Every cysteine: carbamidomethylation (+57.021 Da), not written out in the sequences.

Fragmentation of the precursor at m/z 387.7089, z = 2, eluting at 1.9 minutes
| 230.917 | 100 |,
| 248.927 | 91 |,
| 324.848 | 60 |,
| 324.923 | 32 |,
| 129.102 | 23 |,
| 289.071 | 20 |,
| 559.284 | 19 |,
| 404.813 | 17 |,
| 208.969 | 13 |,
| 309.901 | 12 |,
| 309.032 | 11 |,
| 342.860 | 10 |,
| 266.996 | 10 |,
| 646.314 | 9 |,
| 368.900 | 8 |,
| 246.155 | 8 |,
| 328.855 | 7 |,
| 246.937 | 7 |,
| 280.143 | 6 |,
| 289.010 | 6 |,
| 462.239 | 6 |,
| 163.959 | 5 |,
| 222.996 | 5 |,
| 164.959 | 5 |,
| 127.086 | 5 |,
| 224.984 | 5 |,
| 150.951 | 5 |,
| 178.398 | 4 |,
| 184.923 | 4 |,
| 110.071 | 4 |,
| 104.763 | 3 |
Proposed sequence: KSPSEAR
ID confidence: 0.90
Precursor error: +0.1 ppm
Explained intensity: 9%
Backbone bonds with an ion: 4 of 6
Precursor neutral mass: 773.403 Da
Identified fragments: 246.16: y2; 280.14: y5^2; 462.24: y4; 559.28: y5; 646.31: y6

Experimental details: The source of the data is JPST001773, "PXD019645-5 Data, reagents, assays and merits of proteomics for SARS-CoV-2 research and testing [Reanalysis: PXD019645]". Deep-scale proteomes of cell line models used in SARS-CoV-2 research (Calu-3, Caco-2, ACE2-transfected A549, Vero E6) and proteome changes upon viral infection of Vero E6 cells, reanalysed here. Protease for the digest: trypsin. Acquired on Orbitrap Fusion Lumos.